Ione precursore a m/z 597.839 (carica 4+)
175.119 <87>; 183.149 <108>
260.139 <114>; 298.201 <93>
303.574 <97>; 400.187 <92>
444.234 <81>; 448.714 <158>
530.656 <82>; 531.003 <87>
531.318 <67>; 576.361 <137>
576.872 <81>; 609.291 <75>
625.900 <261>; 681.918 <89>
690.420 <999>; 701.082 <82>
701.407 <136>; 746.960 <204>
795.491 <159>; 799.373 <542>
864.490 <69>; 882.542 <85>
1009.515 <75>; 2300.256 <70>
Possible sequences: {"TWRPEEPIEVIRPEIAALIR": 0.90}
Mods: none | Molecular formula: C109H178N30O30 | Calculated mass: 2387.3325 Da | Share of listed intensity explained: 79% | Bonds covered: 9 of 19 | Protein: Probable glutathione peroxidase 8 (GPX8, Q2NL01) | Protein positions: 180-199 | Precursor neutral mass: 2387.327 Da
Assignments: 175.119 is y1; 882.542 is y8; 576.361 is y10^2; 625.900 is y11^2; 690.420 is y12^2; 746.960 is y13^2; 795.491 is y14^2; 530.656 is y14^3; 701.082 is y18^3; 444.234 is b3; 799.373 is b6; 400.187 is b6^2; 448.714 is b7^2; 1009.515 is b8; 681.918 is y12-17^2; 260.139 is a2

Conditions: The sample was prepared from Bos taurus. The sample: strain: German Holstein; material: kidney cortex and medulla; medium: total mixed ration, 15% crude protein. Proteolytic enzyme: trypsin. Recorded on Q Exactive HF.